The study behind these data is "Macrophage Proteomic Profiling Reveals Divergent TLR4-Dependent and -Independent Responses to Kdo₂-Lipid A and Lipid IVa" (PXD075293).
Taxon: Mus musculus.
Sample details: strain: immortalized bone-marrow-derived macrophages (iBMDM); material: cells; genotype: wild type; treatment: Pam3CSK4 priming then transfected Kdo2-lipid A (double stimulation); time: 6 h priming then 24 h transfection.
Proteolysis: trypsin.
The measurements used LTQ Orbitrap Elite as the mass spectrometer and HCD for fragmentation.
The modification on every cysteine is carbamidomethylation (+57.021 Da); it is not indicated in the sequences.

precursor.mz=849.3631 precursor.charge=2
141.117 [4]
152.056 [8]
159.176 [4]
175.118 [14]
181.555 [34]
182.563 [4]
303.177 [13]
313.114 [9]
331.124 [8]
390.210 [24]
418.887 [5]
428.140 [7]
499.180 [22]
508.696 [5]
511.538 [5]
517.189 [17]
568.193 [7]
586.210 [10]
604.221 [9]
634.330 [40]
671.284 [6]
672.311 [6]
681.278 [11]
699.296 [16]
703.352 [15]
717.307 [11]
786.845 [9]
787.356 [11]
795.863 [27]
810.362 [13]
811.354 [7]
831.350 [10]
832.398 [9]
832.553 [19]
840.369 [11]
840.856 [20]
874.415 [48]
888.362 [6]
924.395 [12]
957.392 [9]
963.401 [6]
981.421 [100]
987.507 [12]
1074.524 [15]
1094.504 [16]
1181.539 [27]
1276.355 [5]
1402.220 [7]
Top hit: AGSDGESIGNCP(+15.99)FSQR - 60%
Fragment assignments:
- 175.12: y(1)
- 303.18: y(2)
- 313.11: b(4)-H2O
- 331.12: b(4)
- 390.21: y(3)
- 499.18: b(6)-H2O
- 517.19: b(6)
- 586.21: b(7)-H2O
- 604.22: b(7)
- 699.30: b(8)-H2O
- 717.31: b(8)
- 810.36: y(6)
- 840.37: precursor-H2O++
- 840.86: precursor-NH3++
- 888.36: b(10)
- 924.40: y(7)
- 963.40: y(8)-H2O
- 981.42: y(8)
- 1094.50: y(9)
- 1181.54: y(10)